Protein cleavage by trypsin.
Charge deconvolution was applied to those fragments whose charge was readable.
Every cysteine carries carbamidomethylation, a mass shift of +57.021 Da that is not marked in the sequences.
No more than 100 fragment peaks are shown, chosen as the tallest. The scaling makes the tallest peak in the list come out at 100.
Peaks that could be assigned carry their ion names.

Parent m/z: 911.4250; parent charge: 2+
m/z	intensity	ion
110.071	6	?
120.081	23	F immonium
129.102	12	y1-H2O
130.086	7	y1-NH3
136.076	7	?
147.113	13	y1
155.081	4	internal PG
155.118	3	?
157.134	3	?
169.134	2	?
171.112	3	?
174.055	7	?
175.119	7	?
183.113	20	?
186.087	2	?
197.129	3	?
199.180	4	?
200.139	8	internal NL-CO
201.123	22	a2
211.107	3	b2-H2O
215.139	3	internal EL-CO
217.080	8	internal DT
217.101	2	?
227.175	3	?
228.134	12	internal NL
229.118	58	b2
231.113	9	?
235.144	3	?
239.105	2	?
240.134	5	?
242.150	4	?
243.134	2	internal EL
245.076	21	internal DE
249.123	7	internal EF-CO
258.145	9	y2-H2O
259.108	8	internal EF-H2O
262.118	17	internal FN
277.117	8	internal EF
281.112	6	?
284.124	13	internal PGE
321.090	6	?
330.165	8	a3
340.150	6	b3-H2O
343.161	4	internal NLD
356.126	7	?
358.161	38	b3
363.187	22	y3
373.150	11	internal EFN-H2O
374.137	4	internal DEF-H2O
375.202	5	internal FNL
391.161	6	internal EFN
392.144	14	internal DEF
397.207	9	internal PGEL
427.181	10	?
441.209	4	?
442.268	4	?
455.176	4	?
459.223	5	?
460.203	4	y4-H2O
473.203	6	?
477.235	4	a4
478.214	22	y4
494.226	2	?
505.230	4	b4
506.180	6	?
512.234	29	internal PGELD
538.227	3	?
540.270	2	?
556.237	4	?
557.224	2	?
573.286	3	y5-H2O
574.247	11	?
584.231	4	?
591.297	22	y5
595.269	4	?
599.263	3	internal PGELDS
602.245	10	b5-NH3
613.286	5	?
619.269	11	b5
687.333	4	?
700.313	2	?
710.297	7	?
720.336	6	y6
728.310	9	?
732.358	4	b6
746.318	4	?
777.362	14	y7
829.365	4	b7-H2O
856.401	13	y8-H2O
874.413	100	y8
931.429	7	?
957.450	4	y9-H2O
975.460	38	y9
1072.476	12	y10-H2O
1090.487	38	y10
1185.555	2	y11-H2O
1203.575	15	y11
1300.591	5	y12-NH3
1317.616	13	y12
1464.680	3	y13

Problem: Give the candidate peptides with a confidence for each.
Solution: LDEFNLDTPGELDSEK
Reliability: very strong, 99%

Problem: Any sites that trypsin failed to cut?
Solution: It has none.

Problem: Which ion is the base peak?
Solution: You are looking at y8 at m/z 874.413, which corresponds to the last 8 residues (PGELDSEK), charge 1+.